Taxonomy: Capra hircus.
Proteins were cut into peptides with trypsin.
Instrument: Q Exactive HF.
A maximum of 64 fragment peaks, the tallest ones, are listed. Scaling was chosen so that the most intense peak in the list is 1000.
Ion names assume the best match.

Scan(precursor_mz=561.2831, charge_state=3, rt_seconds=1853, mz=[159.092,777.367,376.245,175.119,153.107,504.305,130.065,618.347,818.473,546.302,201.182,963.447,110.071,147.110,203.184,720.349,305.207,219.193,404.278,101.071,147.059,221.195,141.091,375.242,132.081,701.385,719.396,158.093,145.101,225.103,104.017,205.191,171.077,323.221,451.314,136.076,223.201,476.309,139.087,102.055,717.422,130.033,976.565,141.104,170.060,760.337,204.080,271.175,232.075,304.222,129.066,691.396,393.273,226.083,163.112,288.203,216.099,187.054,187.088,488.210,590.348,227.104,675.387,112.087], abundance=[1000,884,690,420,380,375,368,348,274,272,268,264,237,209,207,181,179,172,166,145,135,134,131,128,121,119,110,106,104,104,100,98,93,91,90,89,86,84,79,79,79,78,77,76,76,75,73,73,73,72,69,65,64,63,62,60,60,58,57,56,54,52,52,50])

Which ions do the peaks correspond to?
101.071 Imm-Q, 112.087 Imm-R-17, 158.093 y1-17, 159.092 Imm-W, 175.119 y1, 204.080 internal GC[Propionamide]-28, 216.099 internal NT, 232.075 internal GC[Propionamide], 271.175 y2-17, 288.203 y2, 375.242 y3, 376.245 b1, 476.309 a2, 504.305 b2, 546.302 y5, 590.348 a3, 618.347 b3, 701.385 b4-18, 719.396 b4, 720.349 y6, 760.337 y7-17, 777.367 y7, 963.447 y8

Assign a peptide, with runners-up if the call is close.
[iTRAQ8plex]-AQNTWGC[Propionamide]GNSLR [fairly high]